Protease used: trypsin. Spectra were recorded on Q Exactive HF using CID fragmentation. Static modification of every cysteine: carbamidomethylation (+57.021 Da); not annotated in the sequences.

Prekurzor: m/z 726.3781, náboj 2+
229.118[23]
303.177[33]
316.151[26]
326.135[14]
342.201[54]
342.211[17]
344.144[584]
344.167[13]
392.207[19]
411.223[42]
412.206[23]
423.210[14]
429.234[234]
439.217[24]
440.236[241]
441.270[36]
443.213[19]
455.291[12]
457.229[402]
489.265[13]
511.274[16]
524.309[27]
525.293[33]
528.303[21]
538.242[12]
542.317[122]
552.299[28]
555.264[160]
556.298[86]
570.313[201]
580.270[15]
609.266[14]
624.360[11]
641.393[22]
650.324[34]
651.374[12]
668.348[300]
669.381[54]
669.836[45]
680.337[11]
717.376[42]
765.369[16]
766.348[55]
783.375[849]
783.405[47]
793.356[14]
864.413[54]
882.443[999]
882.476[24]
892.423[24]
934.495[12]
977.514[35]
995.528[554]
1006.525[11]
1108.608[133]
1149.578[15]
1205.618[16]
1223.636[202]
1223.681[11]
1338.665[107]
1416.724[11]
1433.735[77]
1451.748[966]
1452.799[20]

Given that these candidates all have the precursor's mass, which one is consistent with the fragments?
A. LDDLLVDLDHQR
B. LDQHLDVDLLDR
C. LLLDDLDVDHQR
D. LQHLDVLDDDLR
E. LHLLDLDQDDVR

Choose A, LDDLLVDLDHQR. Number of matched b and y ions: 17 for A, 4 for B, 9 for C, 3 for D and 2 for E.

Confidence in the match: 99%
Marked peaks: b2 = 229.118, y2 = 303.177, a3 = 316.151, b3-H2O = 326.135, internal DLL = 342.201, b3 = 344.144, y3-NH3 = 423.210, a4 = 429.234, b4-H2O = 439.217, y3 = 440.236, internal DLLV = 441.270, internal VDLD = 443.213, b4 = 457.229, y8-H2O^2 = 489.265, y4-NH3 = 538.242, a5 = 542.317, b5-H2O = 552.299, y4 = 555.264, b5 = 570.313, b6-H2O = 651.374, y5 = 668.348, b6 = 669.381, y11^2 = 669.836, precursor-H2O^2 = 717.376, y6-H2O = 765.369, y6-NH3 = 766.348, y6 = 783.375, y7 = 882.443, y8-H2O = 977.514, y8 = 995.528, y9 = 1108.608, b10 = 1149.578, y10-H2O = 1205.618, y10 = 1223.636, y11 = 1338.665, precursor = 1451.748